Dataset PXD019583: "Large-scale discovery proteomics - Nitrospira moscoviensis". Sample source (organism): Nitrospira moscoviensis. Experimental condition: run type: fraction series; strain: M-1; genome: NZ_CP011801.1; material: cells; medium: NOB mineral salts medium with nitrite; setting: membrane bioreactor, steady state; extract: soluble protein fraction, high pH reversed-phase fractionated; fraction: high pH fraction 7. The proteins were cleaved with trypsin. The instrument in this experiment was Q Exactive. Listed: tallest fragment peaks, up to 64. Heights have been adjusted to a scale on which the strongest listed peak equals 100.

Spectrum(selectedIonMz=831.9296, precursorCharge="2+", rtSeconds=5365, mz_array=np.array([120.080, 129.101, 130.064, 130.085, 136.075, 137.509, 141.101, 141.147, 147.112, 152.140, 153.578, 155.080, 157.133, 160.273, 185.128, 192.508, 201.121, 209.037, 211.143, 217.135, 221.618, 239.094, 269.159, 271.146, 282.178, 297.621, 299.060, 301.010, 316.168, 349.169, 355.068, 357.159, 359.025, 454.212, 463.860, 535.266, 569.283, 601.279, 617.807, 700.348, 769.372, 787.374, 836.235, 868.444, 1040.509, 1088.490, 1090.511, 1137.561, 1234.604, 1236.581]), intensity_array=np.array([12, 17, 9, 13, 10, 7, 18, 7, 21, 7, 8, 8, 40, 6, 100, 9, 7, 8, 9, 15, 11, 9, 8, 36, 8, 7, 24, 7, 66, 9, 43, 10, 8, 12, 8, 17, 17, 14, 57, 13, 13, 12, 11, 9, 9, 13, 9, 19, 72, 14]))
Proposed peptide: ALMLPPGMAFVSVSDK (0.99)
Mods: none
Chemical formula: C75H123N17O21S2
Calculated monoisotopic mass: 1661.8521 Da
Precursor error: -4.5 ppm
Share of listed intensity explained: 58%
Bonds covered: 8 of 15
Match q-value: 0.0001
Protein: Serine-glyoxylate transaminase (sgaA, A0A0K2GGS4)
Residues: 192-207
Taxon: Nitrospira moscoviensis
Order taken from the database: A1-L2, G7-V11, S12-V13, S14-D15
Fragment annotation:
- Imm-F, 120.080
- y1-H2O, 129.101
- y1-NH3, 130.085
- y1, 147.112
- internal PG, 155.080
- a2, 157.133
- b2, 185.128
- internal LP, 211.143
- b3, 316.168
- y3, 349.169
- internal PGMA, 357.159
- internal PPGMA, 454.212
- y5, 535.266
- y11++, 569.283
- internal PPGMAF, 601.279
- y12++, 617.807
- y10, 1040.509
- y11, 1137.561
- y12, 1234.604